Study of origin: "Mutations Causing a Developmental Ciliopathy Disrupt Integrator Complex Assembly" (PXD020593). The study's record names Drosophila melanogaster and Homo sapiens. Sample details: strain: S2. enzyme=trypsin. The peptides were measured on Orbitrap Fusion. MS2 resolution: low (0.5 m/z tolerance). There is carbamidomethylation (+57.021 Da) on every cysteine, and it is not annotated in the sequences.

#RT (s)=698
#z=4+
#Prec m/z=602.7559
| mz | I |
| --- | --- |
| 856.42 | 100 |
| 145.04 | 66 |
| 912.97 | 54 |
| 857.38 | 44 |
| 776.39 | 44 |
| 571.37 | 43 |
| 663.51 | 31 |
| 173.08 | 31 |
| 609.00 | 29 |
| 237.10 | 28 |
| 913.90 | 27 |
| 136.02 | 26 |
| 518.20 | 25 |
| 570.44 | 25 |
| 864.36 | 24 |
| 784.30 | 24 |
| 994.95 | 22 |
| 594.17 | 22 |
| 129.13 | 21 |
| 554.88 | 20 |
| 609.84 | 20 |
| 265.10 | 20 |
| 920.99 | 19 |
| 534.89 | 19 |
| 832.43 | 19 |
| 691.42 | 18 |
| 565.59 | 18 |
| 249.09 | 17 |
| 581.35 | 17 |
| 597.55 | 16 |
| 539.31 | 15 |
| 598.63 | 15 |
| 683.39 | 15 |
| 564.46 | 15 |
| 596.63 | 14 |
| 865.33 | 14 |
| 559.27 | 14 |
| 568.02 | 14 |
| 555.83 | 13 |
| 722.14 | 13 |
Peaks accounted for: {"Y immonium": 136.02, "a2": 145.04, "b2": 173.08, "y12+++": 518.20, "y8++": 534.89, "y4": 559.27, "y13+++": 571.37, "y14+++": 609.00, "y15+++": 663.51, "y10++": 683.39, "y12++": 776.39, "y6-H2O": 784.30, "y13++": 856.42, "y14++": 912.97}
Top hit: TAM[Oxidation]TYICGECHHENEMRPR (0.95)
Modified residues: oxidation on M3; Theoretical neutral mass: 2406.9926 Da; Precursor error: +0.8 ppm; Share of listed intensity explained: 51%; Bonds covered: 8 of 18; Protein: DNA-directed RNA polymerases I, II, and III subunit RPABC4 (Polr2K, Q6IGE3); Residues: 12-30; Order not fixed by the main ion series: T1-A2, M3-T4, G8-E9, C10-H11, H12-E15, M16-R19